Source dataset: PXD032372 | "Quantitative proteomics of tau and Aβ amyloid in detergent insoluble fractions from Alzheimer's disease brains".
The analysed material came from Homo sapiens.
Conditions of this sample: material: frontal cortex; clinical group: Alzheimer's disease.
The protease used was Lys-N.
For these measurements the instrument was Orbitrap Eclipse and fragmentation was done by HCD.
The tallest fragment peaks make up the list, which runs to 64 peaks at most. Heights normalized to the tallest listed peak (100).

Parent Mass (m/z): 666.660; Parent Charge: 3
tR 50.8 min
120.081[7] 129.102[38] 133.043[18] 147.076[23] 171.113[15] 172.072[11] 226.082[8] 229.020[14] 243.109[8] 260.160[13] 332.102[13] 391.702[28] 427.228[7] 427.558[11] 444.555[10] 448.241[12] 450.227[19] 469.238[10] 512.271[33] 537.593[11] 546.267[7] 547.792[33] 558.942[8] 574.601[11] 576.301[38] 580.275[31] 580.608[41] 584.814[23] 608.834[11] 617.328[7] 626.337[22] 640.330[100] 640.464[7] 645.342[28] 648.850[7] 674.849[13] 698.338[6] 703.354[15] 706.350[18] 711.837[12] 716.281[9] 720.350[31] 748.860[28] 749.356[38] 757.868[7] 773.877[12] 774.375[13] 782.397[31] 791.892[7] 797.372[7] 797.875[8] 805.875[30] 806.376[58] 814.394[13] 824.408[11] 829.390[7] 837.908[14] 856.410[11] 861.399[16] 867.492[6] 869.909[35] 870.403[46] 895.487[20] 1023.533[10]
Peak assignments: 147.076 (y2 +GA), 260.160 (y3 +I), 546.267 (b4), 645.342 (b5 +V), 782.397 (b6 +H), 391.702 (b6++), 895.487 (b7 +I), 448.241 (b7++), 1023.533 (b8 +Q), 512.271 (b8++), 547.792 (b9++ +A), 576.301 (b10++ +G), 640.330 (b11++ +Q), 720.350 (b12++ +C[Carbamidomethyl]), 748.860 (b13++ +G), 805.875 (b14++ +N), 869.909 (b15++ +Q), 711.837 (b12-NH3++), 797.372 (b14-NH3++), 861.399 (b15-NH3++), 171.113 (internal IG), 172.072 (internal GN), 243.109 (internal NQ), 332.102 (internal C[Carbamidomethyl]GN), 133.043 (C(cam) immonium), 749.356 (b13++ isotope), 797.875 (b14-NH3++ isotope)
Hits:
1. M[Oxidation]REIVHIQAGQC[Carbamidomethyl]GNQIGA	50%
2. M[Oxidation]REIVHLQAGQC[Carbamidomethyl]GNQIGA	50%
Observed mass: 1996.958 Da